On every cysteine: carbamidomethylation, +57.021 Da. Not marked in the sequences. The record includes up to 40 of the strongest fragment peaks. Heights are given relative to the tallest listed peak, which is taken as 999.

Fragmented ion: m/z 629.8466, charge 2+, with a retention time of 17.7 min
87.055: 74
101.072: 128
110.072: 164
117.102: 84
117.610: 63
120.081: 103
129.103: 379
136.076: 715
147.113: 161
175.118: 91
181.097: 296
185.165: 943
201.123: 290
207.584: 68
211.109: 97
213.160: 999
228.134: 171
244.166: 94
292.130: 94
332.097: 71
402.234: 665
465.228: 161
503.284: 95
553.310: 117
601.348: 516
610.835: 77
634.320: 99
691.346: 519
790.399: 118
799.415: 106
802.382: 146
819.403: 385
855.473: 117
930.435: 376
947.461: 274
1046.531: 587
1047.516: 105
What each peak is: y1 (147.113) | y4 (402.234) | y5 (503.284) | y6 (634.320) | y7 (691.346) | y8 (819.403) | y9 (947.461) | y10 (1046.531) | b2 (213.160) | y1-18 (129.103) | y2-17 (201.123) | y8-17 (802.382) | y9-17 (930.435) | y9-18^2+ (465.228) | a2 (185.165) | VQ internal (228.134) | immonium Q (101.072)
Interpretation: IVVQQGMTPSAK
Posterior probability: 99%
PTMs: none
Elemental formula: C54H95N15O17S
Precursor mass error: +2.8 ppm
Protein: DNA-directed RNA polymerases I, II, and III subunit RPABC1 (POLR2E, P19388)
Position in protein: 104-115
Taxon: Homo sapiens

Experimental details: Sample species: Homo sapiens. Recorded for this sample: run type: fraction series; strain: Hep3B; material: cells; health: hepatocellular carcinoma; method: Q Exactive, data-dependent LC-MS/MS; fraction: fraction 6. Ion dissociation was performed by HCD.